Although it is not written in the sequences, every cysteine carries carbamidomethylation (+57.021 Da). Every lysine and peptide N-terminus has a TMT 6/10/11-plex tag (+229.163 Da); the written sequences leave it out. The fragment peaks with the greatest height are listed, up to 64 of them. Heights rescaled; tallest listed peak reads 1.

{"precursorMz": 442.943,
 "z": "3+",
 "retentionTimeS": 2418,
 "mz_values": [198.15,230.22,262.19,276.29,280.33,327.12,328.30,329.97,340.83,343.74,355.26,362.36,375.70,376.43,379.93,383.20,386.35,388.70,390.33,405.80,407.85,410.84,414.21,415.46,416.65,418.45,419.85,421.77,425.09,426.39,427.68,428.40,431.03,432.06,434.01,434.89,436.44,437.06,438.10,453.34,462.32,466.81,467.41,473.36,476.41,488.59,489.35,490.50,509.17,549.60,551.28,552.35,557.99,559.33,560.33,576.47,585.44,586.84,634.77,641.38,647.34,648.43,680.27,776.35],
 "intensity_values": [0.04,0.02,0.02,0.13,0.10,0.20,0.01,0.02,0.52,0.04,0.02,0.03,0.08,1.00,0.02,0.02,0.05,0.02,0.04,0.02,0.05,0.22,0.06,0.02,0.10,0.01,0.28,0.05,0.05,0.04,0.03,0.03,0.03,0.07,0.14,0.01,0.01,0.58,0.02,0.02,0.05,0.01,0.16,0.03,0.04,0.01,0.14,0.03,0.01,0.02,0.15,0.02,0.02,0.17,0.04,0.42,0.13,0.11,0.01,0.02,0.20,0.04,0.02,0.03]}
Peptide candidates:
  AIHEASIK, confident, 99%
Modified residues: only the fixed ones
Calculated monoisotopic mass: 1325.8073 Da
Intensity explained: 70%
Backbone bonds with an ion: 6 of 7
Organism: Mus musculus
Measured neutral mass: 1325.807 Da
Residues the ladder does not order: A1-I2
Peaks accounted for: b3^2+ = 276.29, b4^2+ = 340.83, b5^2+ or y1 = 376.43, a2 = 386.35, b6-H2O^2+ = 410.84, b2 = 414.21, b6^2+ = 419.85, prec-H2O^3+ = 437.06, b7-H2O^2+ = 467.41, b7^2+ = 476.41, y2 = 489.35, y2 isotope = 490.50, b3 = 551.28, b3 isotope = 552.35, y3-NH3 = 559.33, y3-NH3 isotope = 560.33, y3 = 576.47, y4 = 647.34, y4 isotope = 648.43, y5 = 776.35

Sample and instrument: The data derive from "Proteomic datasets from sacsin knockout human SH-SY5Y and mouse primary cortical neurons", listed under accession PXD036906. Sample: Mus musculus. The study asks how loss of sacsin, the protein mutated in the inherited cerebellar ataxia ARSACS, causes cellular deficits. Sacsin knockout and wild type human SH-SY5Y cells and mouse primary cortical neurons were profiled by proteome, phosphoproteome, kinome and surfaceome analyses. The single run here is a TMT-multiplexed primary neuron proteome search result that combines both genotypes. Protease for the digest: trypsin. The fragments were produced by CID. Fragment tolerance: 0.5 m/z.